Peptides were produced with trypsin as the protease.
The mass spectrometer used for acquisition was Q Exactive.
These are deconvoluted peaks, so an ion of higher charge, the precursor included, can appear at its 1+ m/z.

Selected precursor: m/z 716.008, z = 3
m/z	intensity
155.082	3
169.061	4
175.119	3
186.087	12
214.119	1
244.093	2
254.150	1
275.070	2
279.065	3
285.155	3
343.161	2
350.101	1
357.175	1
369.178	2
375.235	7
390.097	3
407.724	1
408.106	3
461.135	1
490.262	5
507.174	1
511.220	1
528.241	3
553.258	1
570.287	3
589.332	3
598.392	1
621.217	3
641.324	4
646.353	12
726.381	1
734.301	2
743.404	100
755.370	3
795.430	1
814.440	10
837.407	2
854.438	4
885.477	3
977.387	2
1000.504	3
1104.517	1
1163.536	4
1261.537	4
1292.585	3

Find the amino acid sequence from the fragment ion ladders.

The precursor appears at m/z 716.008 with charge 3+; its neutral mass is 2145.002 Da.

y-ion ladder, read starting at the C-terminus, from H2O plus a proton (19.018):
y1 175.119: +156.101 = R
y3 375.235: +200.116 = a gap that may be L/I + S, or T + V (this step gives no order)
y4 490.262: +115.027 = D
y5 589.332: +99.070 = V
y6 646.353: +57.021 = G
y7 743.404: +97.051 = P
y8 814.440: +71.036 = A
y9 885.477: +71.037 = A
y10 1000.504: +115.027 = D
y11 1163.536: +163.032 = M(+31.99)
y12 1292.585: +129.049 = E
From the last y ion up to MH+: 853.42 = an unresolved gap

Starting from a proton (1.007), the b series reads from the N-terminus:
b2 186.087: +185.080 = a gap that may be A + N, or G + Q (this step gives no order)
b3 285.155: +99.068 = V
b(n) 528.241: +243.086 = a gap that may be D + Q, or E + N, or G + W (this step gives no order)
b(n) 641.324: +113.083 = L/I
b(n) 755.370: +114.046 = N
b(n) 854.438: +99.068 = V
b(n) 1261.537: +407.099 = an unresolved gap

From these steps alone: [185.080 Da]V[243.086 Da]LNVEM(diox)DAAPGVD[200.116 Da]R. L = Leu or Ile.

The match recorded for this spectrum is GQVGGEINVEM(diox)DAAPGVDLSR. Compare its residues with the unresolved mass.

185.080: GQ, 185.080 by calculation
243.086: GGE, 243.086 by calculation
200.116: LS, 200.116 by calculation
The peptide's calculated mass is 2145.001 Da.

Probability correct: 0.90
Ions assigned: y1 = 175.12 | y3 = 375.24 | y4 = 490.26 | y5 = 589.33 | y6 = 646.35 | y7 = 743.40 | y8 = 814.44 | y8²⁺ = 407.72 | y9 = 885.48 | y10 = 1000.50 | y11 = 1163.54 | y12 = 1292.59 | b2 = 186.09 | b3 = 285.16 | b6 = 528.24 | b7 = 641.32 | b8 = 755.37 | b9 = 854.44 | b12 = 1261.54 | y7-NH3 = 726.38 | b2-NH3 = 169.06 | b9-NH3 = 837.41 | int PG = 155.08 | int NV = 214.12 | int GGE = 244.09 | int PGV = 254.15 | int M(diox)D = 279.07 | int NVE = 343.16 | int M(diox)DA = 350.10 | int EIN = 357.18 | int PGVD = 369.18 | int EM(diox)D-H2O = 390.10 | int EM(diox)D = 408.11 | int VEM(diox)D = 507.17